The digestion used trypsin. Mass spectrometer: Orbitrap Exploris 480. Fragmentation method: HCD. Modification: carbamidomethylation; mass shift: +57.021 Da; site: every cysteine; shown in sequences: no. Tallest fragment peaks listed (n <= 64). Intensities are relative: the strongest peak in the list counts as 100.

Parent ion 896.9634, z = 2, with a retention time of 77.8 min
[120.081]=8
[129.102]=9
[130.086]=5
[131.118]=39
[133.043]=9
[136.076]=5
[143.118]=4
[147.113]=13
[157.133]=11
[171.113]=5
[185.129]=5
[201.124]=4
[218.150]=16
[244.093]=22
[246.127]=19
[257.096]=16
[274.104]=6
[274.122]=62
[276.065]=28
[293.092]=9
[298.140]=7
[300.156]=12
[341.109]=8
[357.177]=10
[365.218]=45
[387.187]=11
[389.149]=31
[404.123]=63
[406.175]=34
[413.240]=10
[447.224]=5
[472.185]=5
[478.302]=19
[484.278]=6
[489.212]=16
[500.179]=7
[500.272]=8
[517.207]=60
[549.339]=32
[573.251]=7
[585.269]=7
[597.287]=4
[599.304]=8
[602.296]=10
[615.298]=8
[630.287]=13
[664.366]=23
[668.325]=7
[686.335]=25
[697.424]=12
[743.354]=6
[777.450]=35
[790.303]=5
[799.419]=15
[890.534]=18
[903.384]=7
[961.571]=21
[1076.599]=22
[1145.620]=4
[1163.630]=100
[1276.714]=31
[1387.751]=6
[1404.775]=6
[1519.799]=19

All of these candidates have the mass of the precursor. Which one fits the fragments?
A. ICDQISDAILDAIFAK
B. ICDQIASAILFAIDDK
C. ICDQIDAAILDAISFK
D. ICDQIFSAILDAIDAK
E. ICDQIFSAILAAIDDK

Choose A, ICDQISDAILDAIFAK. Number of matched b and y ions: 19 for A, 9 for B, 9 for C, 10 for D and 9 for E.

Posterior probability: 99%
Labelled peaks: immonium F at 120.081 | y1-H2O+ at 129.102 | y1-NH3+ at 130.086 | immonium C(cam) at 133.043 | y1+ at 147.113 | int(AI-CO) at 157.133 | int(AI) at 185.129 | y2-NH3+ at 201.124 | y2+ at 218.150 | int(DQ) at 244.093 | a2+ at 246.127 | int(SDA) at 274.104 | b2+ at 274.122 | int(CD) at 276.065 | int(DAI) at 300.156 | int(DQI) at 357.177 | y3+ at 365.218 | int(ISDA) at 387.187 | b3+ at 389.149 | int(CDQ) at 404.123 | int(DAIL) at 413.240 | int(DAIF) at 447.224 | y4+ at 478.302 | a4+ at 489.212 | b4-NH3+ at 500.179 | b4+ at 517.207 | y5+ at 549.339 | a5+ at 602.296 | b5+ at 630.287 | y6+ at 664.366 | y7+ at 777.450 | y8+ at 890.534 | b8+ at 903.384 | y9+ at 961.571 | y10+ at 1076.599 | y11-H2O+ at 1145.620 | y11+ at 1163.630 | y12+ at 1276.714 | y13-NH3+ at 1387.751 | y13+ at 1404.775 | y14+ at 1519.799